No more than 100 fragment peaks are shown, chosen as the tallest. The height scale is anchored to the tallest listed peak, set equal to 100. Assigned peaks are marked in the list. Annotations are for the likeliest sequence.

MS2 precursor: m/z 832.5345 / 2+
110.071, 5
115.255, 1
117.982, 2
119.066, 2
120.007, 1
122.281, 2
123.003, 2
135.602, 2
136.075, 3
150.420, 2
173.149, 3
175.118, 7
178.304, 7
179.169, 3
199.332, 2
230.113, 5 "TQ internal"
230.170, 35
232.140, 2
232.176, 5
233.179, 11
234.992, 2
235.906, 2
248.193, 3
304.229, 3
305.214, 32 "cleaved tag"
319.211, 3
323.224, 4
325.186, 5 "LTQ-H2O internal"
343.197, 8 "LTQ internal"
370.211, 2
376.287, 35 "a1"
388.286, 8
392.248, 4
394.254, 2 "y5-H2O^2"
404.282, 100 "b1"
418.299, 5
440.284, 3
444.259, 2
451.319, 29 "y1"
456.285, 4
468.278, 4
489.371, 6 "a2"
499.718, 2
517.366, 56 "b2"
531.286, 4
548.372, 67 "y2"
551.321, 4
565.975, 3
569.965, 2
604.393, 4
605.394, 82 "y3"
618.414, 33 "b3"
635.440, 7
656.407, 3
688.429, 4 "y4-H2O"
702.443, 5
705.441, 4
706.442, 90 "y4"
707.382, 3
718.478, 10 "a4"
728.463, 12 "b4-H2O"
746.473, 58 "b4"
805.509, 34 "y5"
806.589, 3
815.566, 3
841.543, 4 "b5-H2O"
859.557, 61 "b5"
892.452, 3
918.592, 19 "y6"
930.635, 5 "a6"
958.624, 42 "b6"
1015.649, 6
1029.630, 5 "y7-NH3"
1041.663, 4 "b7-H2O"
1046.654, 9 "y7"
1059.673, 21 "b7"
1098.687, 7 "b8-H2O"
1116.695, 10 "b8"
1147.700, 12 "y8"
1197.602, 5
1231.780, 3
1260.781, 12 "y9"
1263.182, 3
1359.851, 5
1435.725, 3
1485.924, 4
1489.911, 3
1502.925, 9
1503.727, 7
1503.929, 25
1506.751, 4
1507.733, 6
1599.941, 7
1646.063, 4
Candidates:
#1 [+304.2071]-VLTQLVTGPK[+304.2071] (very strong)
Chemical formula: C64[13C]14H136N14[15N]4O20
Precursor error: +0.9 ppm
Bonds covered: 9 of 9
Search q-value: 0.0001

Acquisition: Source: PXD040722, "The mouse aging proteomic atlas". The biological source of the sample is Mus musculus. Proteins were proteolysed with trypsin. The data come from Orbitrap Fusion Lumos.